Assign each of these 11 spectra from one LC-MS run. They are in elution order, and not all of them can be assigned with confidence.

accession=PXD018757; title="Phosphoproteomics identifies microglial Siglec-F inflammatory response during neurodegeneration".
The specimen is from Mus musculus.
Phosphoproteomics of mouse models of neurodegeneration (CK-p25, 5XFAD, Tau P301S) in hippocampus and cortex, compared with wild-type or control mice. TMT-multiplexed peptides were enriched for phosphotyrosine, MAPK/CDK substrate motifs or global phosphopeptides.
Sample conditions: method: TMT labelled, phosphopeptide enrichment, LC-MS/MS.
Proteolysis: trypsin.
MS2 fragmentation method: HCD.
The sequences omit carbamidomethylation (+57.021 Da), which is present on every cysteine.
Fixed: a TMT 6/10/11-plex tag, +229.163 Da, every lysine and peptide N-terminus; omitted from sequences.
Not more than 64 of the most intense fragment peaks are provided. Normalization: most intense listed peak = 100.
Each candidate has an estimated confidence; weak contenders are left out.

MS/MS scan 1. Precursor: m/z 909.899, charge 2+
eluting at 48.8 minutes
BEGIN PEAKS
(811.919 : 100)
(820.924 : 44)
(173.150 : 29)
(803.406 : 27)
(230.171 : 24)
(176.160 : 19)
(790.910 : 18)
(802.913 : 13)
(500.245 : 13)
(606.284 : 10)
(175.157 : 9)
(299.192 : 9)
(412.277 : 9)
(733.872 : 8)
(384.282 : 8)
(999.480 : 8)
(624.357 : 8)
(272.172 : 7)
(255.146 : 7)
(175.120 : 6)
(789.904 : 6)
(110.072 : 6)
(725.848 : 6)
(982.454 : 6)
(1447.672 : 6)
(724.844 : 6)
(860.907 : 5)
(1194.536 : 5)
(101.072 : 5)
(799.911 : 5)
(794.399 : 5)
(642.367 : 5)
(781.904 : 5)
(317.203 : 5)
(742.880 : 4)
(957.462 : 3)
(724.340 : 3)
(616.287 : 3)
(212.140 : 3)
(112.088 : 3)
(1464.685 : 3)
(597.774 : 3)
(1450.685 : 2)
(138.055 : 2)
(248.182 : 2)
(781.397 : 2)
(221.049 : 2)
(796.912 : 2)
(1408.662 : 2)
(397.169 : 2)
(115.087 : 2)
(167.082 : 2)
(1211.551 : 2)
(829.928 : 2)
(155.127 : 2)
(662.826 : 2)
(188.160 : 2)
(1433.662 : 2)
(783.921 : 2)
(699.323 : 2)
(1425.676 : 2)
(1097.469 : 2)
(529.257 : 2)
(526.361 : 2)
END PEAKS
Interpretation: S[Phospho]LPDSGRT[Phospho]SPCPR
Estimated probability: 65%
Could also be: S[Phospho]LPDS[Phospho]GRTSPCPR, probability 20%; S[Phospho]LPDSGRTS[Phospho]PCPR, probability 15%
The fragments leave the site open.
Organism: Mus musculus | Precursor neutral mass: 1817.783 Da
Peaks accounted for for the leading candidate: y1 +R (175.120); y2 +P (272.172); y4 +PC (529.257); y5 +S (616.287); y9 (1097.469); b1 +S[Phospho] (397.169); y2-17 (255.146); y6-98 (699.323); y9-98 (999.480); y9-98^2+ (500.245); y11-98^2+ (606.284); y12-98^2+ (662.826); b2-98 (412.277); b4-98 (624.357); parent-98^2+ (860.907); immonium R-17 (112.088); tag ion (230.171)

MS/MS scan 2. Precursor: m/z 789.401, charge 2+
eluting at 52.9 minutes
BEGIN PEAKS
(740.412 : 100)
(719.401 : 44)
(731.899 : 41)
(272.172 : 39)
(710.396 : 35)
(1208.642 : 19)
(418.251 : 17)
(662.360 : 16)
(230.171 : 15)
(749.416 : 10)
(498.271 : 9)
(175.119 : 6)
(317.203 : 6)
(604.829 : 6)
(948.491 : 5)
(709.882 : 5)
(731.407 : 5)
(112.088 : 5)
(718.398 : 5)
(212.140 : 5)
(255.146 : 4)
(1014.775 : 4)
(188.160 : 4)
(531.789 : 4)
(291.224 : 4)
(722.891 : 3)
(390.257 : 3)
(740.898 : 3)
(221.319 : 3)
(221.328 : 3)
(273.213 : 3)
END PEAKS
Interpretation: STPS[Phospho]LERPEPR
Estimated probability: 98%
Cleavages seen: 5 of 10 | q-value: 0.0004 | Organism: Mus musculus | Precursor neutral mass: 1576.787 Da
Peaks accounted for: y1 +R (175.119); y2 +P (272.172); y4 +PE (498.271); b1 +S (317.203); b2 +T (418.251); y2-17 (255.146); y9-98^2+ (531.789); b9-98 (1208.642); b9-98^2+ (604.829); a2 (390.257); parent-98^2+ (740.412); immonium R-17 (112.088); tag ion (230.171)

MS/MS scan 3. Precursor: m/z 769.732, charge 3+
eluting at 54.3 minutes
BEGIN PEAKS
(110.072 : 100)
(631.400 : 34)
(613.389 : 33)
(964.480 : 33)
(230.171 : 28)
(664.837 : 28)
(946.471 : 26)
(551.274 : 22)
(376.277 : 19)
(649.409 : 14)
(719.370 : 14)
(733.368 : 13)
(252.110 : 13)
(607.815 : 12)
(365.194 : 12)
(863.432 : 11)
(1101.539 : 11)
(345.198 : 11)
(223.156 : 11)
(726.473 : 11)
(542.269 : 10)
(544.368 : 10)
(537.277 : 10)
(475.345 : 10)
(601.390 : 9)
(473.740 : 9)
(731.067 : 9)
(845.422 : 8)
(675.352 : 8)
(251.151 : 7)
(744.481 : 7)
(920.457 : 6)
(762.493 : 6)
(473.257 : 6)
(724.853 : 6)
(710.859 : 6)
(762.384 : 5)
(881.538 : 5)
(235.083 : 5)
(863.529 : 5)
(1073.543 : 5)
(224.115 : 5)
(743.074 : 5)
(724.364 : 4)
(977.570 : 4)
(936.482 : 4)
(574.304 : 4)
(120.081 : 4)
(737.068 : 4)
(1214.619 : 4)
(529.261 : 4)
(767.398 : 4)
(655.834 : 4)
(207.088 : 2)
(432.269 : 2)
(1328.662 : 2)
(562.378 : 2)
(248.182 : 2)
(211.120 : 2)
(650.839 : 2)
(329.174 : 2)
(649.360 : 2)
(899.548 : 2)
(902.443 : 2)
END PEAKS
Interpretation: DQTTSTTHINHIS[Phospho]SVK
Estimated probability: 65%
Could also be: DQTTSTTHINHISS[Phospho]VK, probability 35%
The fragments leave the site open.
Organism: Mus musculus | Precursor neutral mass: 2306.174 Da
Peaks accounted for for the leading candidate: y1 +K (376.277); y2 +V (475.345); y3 +S (562.378); y4^2+ +S[Phospho] (365.194); b1 +D (345.198); b2 +Q (473.257); b3 +T (574.304); b4 +T (675.352); b5 +S (762.384); b6 +T (863.432); b7 +T (964.480); b8 +H (1101.539); b8^2+ (551.274); b9 +I (1214.619); b9^2+ (607.815); b10 +N (1328.662); b10^2+ (664.837); b11^2+ +H (733.368); y3-18 (544.368); y4-98 (631.400); y5-98 (744.481); y6-98 (881.538); b6-18 (845.422); b7-18 (946.471); b8-18^2+ (542.269); b10-18^2+ (655.834); b11-18^2+ (724.364); b11-17^2+ (724.853); a7 (936.482); a8 (1073.543); parent-98^3+ (737.068); int. HI-28 (223.156); int. NH-28 (224.115); int. HI (251.151); int. NH (252.110); immonium H (110.072); tag ion (230.171)

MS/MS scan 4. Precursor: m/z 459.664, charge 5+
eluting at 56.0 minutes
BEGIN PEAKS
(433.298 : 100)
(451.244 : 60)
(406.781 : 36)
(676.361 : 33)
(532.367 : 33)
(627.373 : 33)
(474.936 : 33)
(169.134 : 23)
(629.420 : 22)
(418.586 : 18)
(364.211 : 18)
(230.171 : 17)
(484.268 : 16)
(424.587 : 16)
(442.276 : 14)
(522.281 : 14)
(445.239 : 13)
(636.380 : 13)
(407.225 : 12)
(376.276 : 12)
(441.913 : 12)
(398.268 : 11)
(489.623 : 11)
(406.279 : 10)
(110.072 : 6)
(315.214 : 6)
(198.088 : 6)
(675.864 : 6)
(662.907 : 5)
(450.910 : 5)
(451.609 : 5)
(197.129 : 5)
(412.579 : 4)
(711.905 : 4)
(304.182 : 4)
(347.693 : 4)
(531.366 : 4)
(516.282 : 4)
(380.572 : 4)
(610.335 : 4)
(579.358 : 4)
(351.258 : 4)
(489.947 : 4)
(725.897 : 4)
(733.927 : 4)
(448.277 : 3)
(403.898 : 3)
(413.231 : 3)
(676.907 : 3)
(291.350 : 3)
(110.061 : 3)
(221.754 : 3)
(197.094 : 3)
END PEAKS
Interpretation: KRS[Phospho]PTENVNTPVGK
Estimated probability: 98%
Cleavages seen: 9 of 13 | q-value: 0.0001 | Organism: Mus musculus | Precursor neutral mass: 2293.284 Da
Peaks accounted for: y1 +K (376.276); y2 +G (433.298); y3 +V (532.367); y4 +P (629.420); y4^2+ (315.214); b3^3+ +KRS[Phospho] (304.182); b6^3+ +PTE (413.231); b7^2+ +N (676.361); b7^3+ (451.244); b8^2+ +V (725.897); b8^3+ (484.268); b9^3+ +N (522.281); b3-98^2+ (406.781); b6-18^2+ (610.335); b7-98^2+ (627.373); b8-98^2+ (676.907); b9-98^2+ (733.927); int. PV-28 (169.134); int. PV (197.129); tag ion (230.171)

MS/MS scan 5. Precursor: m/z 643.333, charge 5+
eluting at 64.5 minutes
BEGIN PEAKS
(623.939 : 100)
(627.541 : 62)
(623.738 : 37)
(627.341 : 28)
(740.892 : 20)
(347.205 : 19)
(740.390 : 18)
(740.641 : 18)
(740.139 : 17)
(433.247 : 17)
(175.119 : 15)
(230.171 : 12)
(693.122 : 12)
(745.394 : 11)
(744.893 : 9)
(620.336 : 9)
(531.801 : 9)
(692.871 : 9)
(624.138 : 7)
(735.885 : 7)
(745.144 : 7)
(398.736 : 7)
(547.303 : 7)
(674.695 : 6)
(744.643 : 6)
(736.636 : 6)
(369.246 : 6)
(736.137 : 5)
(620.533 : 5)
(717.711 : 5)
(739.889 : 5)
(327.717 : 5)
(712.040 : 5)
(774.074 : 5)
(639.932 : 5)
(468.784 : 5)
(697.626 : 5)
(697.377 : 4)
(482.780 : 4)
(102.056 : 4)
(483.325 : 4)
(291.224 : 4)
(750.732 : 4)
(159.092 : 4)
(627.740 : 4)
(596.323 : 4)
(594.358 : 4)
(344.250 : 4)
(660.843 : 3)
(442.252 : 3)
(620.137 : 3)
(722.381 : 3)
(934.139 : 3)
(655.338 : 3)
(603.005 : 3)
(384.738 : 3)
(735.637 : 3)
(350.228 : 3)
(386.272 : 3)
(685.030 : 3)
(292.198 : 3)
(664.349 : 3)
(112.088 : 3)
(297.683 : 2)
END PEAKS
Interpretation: RPQANS[Phospho]VESEQKEEWGKDTAR
Estimated probability: 98%
Cleavages seen: 11 of 20 | Organism: Mus musculus | Precursor neutral mass: 3211.629 Da
Peaks accounted for: y1 +R (175.119); y3 +TA (347.205); y7^2+ (531.801); y8^2+ +E (596.323); y9^2+ +E (660.843); y13^3+ (674.695); y14^3+ +E (717.711); y15^3+ +V (750.732); b1 +R (386.272); b2 +P (483.325); b5^2+ +QAN (398.736); b3-17 (594.358); b3-17^2+ (297.683); b6-98^2+ (433.247); b7-98^2+ (482.780); b8-98^2+ (547.303); b10-98^2+ (655.338); parent-98^5+ (623.738); parent-17^5+ (639.932); immonium E (102.056); immonium R-17 (112.088); immonium W (159.092); tag ion (230.171); parent-98^5+ isotope (623.939); parent-98^5+ 2nd isotope (624.138)

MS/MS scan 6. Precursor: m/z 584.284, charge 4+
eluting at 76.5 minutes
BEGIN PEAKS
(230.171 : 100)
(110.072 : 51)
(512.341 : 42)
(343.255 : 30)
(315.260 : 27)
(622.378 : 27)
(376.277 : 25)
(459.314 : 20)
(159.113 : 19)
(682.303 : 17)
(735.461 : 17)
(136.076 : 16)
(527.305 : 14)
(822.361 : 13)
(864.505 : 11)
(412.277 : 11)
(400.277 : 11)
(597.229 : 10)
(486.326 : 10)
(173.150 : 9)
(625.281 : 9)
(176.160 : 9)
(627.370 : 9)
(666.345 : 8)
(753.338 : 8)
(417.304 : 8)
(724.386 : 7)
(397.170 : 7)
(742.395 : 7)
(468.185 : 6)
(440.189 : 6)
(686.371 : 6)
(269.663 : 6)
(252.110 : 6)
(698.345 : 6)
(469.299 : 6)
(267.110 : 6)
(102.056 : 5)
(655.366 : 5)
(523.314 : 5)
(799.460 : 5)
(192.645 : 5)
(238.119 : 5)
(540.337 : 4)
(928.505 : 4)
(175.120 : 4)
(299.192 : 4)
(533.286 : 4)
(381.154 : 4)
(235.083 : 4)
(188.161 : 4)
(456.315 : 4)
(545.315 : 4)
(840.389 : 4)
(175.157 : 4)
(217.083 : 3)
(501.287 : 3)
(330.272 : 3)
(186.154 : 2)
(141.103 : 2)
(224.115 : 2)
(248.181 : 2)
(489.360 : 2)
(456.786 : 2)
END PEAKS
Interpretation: S[Phospho]LDGASVSENHEIYM[Oxidation]K
Estimated probability: 99%
Cleavages seen: 11 of 15 | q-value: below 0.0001 | Precursor neutral mass: 2333.107 Da
Peaks accounted for: y1 +K (376.277); y2 +M[Oxidation] (523.314); y3 +Y (686.371); y4 +I (799.460); y5 +E (928.505); y6^2+ +H (533.286); y9^2+ +SEN (698.345); b1 +S[Phospho] (397.170); b3 +LD (625.281); b4 +G (682.303); b5 +A (753.338); y2-64 (459.314); y3-64 (622.378); y4-64 (735.461); y5-64 (864.505); y6-64^2+ (501.287); y9-64^2+ (666.345); b2-98 (412.277); b3-98 (527.305); b5-98 (655.366); b6-98 (742.395); b6-18 (822.361); int. ENH (381.154); int. SENH (468.185); immonium E (102.056); immonium H (110.072); immonium Y (136.076); tag ion (230.171)

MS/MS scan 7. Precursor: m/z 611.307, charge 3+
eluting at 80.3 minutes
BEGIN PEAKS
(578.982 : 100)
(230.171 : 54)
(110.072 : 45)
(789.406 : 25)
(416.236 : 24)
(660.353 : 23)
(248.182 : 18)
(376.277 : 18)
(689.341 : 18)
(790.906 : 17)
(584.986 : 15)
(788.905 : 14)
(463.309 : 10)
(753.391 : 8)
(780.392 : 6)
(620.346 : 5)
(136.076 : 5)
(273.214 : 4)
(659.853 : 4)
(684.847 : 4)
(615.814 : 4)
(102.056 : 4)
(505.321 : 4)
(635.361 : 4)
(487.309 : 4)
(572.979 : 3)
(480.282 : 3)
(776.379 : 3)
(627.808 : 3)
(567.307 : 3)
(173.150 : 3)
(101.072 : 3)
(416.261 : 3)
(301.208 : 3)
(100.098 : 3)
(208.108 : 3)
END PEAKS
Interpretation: ADWSSLS[Phospho]RDEK
Estimated probability: 95%
Cleavages seen: 7 of 10 | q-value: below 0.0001 | Organism: Mus musculus | Precursor neutral mass: 1830.899 Da
Peaks accounted for: y1 +K (376.277); y2 +E (505.321); y3 +D (620.346); b1 +A (301.208); b2 +D (416.236); b4 +WS (689.341); b5 +S (776.379); y2-18 (487.309); y9-98^2+ (659.853); a1 (273.214); immonium E (102.056); tag ion (230.171)

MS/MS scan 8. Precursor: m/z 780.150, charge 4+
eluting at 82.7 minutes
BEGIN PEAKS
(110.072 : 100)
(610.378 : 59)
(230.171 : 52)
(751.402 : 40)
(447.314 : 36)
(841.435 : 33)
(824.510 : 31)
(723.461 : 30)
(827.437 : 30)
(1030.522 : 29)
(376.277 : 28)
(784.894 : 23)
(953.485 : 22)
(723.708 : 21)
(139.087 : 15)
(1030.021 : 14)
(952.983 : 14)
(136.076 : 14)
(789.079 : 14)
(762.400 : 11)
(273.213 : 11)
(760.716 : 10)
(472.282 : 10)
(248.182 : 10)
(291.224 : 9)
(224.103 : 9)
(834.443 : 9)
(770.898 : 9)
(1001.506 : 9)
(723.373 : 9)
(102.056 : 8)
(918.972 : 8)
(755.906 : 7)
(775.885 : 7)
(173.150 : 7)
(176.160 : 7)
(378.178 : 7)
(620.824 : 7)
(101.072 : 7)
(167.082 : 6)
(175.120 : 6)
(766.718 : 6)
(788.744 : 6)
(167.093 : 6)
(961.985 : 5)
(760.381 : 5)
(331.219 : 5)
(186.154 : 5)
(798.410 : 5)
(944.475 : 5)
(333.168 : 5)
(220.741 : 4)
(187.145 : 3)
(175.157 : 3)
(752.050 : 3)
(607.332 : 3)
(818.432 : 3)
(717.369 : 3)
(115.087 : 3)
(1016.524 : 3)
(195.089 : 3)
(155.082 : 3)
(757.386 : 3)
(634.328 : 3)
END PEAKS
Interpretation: TSSESIYSRPGSSIPGS[Phospho]PGHTIYAK
Estimated probability: 95%
Cleavages seen: 11 of 24 | Organism: Mus musculus | Precursor neutral mass: 3116.571 Da
Peaks accounted for: y1 +K (376.277); y2 +A (447.314); y3 +Y (610.378); y4 +I (723.461); y5 +T (824.510); b1 +T (331.219); b4 +SSE (634.328); b6 +SI (834.443); b9^2+ +YSR (620.824); b13^2+ (784.894); b14^2+ +I (841.435); y6-18^2+ (472.282); b17-98^2+ (952.983); b18-98^2+ (1001.506); b19-98^2+ (1030.021); int. PG (155.082); int. GH-28 (167.093); int. GH (195.089); immonium E (102.056); immonium H (110.072); immonium Y (136.076); tag ion (230.171); b17-98^2+ isotope (953.485); b19-98^2+ isotope (1030.522)

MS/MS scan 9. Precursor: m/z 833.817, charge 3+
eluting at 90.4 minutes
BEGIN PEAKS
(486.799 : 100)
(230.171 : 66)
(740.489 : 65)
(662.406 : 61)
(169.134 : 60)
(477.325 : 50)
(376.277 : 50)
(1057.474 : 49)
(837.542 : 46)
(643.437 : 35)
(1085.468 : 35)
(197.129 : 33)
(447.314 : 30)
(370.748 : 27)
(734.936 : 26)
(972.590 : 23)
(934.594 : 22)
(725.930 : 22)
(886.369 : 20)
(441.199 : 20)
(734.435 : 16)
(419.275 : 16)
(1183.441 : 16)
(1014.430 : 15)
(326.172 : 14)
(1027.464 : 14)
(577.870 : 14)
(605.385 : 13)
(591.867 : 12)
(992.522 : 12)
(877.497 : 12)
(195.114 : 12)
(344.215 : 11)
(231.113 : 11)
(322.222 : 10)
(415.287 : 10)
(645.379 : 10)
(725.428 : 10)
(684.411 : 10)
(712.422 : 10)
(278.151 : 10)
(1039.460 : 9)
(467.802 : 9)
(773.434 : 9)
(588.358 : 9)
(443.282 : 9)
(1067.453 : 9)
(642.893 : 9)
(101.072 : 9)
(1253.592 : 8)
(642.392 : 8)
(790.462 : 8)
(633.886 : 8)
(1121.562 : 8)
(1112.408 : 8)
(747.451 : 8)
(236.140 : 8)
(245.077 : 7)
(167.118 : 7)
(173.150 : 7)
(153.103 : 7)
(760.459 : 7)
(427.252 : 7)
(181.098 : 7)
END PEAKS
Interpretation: NVGKDPLTTT[Phospho]PPPPVAK
Estimated probability: 80%
Could also be: NVGKDPLTT[Phospho]TPPPPVAK, probability 20%
The fragments leave the site open.
Organism: Mus musculus | Precursor neutral mass: 2498.429 Da
Peaks accounted for for the leading candidate: y1 +K (376.277); y2 +A (447.314); y4 +PV (643.437); y4^2+ (322.222); y5 +P (740.489); y5^2+ (370.748); y6 +P (837.542); y6^2+ (419.275); y7 +P (934.594); y7^2+ (467.802); b1 +N (344.215); b2 +V (443.282); b5 +GKD (972.590); b5^2+ (486.799); b7^2+ +PL (591.867); b8^2+ +T (642.392); b10-98^2+ (734.435); a2 (415.287); int. PP-28 (167.118); int. PV-28 (169.134); int. PP (195.114); int. PV (197.129); int. DPL (326.172); tag ion (230.171); b8^2+ isotope (642.893); b10-98^2+ isotope (734.936)

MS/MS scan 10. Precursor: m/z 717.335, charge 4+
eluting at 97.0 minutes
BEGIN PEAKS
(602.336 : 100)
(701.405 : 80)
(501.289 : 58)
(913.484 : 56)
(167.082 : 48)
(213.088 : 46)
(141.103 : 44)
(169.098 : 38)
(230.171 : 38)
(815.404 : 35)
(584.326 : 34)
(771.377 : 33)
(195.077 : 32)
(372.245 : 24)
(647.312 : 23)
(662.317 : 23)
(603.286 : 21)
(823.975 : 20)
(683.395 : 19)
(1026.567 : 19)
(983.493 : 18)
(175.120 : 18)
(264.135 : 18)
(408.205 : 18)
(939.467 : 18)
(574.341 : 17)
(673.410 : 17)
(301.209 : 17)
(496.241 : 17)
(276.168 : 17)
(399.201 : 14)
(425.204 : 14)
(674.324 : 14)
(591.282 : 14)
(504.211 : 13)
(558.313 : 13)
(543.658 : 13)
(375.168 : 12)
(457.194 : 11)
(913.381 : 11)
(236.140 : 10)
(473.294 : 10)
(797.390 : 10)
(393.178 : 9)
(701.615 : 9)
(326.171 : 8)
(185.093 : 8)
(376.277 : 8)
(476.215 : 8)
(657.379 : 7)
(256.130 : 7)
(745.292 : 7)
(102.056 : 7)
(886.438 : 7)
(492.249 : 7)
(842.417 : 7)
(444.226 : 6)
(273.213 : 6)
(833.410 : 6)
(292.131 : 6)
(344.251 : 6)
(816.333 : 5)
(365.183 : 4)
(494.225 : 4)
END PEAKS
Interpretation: AAETVPDLPS[Phospho]PPTEAPAPASNTS[Phospho]TR
Estimated probability: 40%
Could also be: AAETVPDLPS[Phospho]PPTEAPAPAS[Phospho]NTSTR, probability 25%; AAETVPDLPS[Phospho]PPTEAPAPASNT[Phospho]STR, probability 20%; AAETVPDLPSPPT[Phospho]EAPAPASNTS[Phospho]TR, probability 5%
The fragments leave the site open.
Organism: Mus musculus | Precursor neutral mass: 2865.311 Da
Peaks accounted for for the leading candidate: y1 +R (175.120); y2 +T (276.168); y6 (745.292); y7 +A (816.333); y8 +P (913.381); y8^2+ (457.194); b1 +A (301.209); b2 +A (372.245); b3 +E (501.289); b4 +T (602.336); b5 +V (701.405); b7 +PD (913.484); b8 +L (1026.567); y6-98 (647.312); y8-98 (815.404); y8-98^2+ (408.205); y9-98 (886.438); y10-98 (983.493); y10-98^2+ (492.249); b4-18 (584.326); b5-18 (683.395); a1 (273.213); a2 (344.251); a3 (473.294); a4 (574.341); a5 (673.410); int. AP-28 (141.103); int. AP (169.098); int. PD-28 (185.093); int. PD (213.088); int. PAS (256.130); int. PDL (326.171); int. PPTE (425.204); int. PPTEA (496.241); immonium E (102.056); tag ion (230.171)

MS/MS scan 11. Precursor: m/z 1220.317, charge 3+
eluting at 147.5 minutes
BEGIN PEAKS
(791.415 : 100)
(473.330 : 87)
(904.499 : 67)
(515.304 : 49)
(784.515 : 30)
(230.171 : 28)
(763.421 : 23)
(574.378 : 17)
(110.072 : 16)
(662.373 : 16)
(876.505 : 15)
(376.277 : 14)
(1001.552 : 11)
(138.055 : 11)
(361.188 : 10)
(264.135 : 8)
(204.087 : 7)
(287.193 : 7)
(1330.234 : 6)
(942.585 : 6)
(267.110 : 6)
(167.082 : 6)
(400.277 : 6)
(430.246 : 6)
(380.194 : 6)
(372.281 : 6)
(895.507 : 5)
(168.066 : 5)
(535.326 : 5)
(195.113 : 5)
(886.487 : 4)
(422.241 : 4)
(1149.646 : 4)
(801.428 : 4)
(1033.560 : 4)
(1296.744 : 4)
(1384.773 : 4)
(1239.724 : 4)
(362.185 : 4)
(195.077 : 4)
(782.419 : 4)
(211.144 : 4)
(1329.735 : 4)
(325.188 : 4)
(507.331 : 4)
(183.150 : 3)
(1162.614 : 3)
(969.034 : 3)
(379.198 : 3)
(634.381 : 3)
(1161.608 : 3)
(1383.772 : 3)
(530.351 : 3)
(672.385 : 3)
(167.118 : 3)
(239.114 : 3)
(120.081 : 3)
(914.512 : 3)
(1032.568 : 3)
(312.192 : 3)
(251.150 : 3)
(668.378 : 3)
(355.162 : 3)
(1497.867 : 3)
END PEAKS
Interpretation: GLDFEIPPPS[Phospho]PPLNLHELSGPAEGTPLTPK
Estimated probability: 95%
Cleavages seen: 15 of 29 | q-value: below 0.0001 | Organism: Mus musculus | Precursor neutral mass: 3657.929 Da
Peaks accounted for: y1 +K (376.277); y2 +P (473.330); y3 +T (574.378); y5 +PL (784.515); y7 +GT (942.585); y10 +PAE (1239.724); y11 +G (1296.744); y12 +S (1383.772); b1 +G (287.193); b2 +L (400.277); b3 +D (515.304); b4 +F (662.373); b5 +E (791.415); b6 +I (904.499); b7 +P (1001.552); b6-18 (886.487); a2 (372.281); a4 (634.381); a5 (763.421); a6 (876.505); int. PP-28 (167.118); int. IP-28 (183.150); int. PP (195.113); int. IP (211.144); int. HE-28 (239.114); int. LH (251.150); int. HE (267.110); int. TPL (312.192); int. PLN (325.188); int. GPAE (355.162); int. LHE-18 (362.185); int. LHE (380.194); int. PPLN (422.241); int. PPLNL (535.326); int. PPLNLH (672.385); immonium H (110.072); immonium F (120.081); tag ion (230.171); y12 isotope (1384.773)